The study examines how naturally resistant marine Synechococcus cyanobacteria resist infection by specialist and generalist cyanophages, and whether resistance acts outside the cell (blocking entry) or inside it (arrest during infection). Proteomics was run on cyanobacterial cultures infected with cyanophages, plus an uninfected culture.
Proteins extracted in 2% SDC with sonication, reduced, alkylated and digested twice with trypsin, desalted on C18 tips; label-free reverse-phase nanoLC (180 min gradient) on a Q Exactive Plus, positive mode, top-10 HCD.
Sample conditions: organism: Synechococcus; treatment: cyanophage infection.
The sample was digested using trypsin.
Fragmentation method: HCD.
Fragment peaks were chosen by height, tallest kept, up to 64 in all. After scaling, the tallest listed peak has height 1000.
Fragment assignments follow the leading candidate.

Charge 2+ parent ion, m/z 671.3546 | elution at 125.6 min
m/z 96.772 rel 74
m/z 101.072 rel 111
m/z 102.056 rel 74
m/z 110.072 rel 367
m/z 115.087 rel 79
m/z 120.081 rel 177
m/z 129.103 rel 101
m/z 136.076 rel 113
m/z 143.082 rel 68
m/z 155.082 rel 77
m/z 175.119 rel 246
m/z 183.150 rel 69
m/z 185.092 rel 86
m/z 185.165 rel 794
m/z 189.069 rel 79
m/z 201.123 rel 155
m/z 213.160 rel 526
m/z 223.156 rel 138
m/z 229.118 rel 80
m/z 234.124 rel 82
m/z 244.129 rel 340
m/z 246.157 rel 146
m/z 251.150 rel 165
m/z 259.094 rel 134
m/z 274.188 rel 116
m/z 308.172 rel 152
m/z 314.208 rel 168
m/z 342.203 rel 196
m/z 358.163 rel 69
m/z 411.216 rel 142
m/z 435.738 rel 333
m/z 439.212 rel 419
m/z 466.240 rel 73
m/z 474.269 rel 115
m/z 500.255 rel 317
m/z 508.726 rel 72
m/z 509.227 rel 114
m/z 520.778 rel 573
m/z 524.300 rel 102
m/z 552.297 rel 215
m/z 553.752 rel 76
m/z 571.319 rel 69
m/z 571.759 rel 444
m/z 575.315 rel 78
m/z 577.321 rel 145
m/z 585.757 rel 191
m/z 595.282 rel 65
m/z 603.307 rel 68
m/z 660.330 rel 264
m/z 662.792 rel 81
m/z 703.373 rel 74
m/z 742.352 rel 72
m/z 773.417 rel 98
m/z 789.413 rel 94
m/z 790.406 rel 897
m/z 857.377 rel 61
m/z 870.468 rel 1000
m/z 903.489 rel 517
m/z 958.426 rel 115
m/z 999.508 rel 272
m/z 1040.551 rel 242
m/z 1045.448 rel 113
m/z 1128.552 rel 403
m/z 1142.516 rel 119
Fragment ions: imm. Q at 101.072, imm. E at 102.056, imm. H at 110.072, y(1) at 175.119, b(2) at 189.069, y(2) at 246.157, a(4) at 411.216, b(4) at 439.212, internal HISQ at 466.240, y(9)(2+) at 520.778, a(5) at 524.300, b(5) at 552.297, y(5) at 575.315, y(10)(2+) at 577.321, y(6) at 703.373, y(7) at 790.406, y(8) at 903.489, y(9) at 1040.551
First choice: GMIHISQLSEAR
Est. probability: 99%
Elemental formula: C56H96N18O18S | Calculated monoisotopic mass: 1340.6871 Da | Share of listed intensity explained: 35% | Cleavages seen: 8 of 11 | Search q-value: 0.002 | Neutral mass: 1340.695 Da | Stretches of unproven order: G1-M2, L8-E10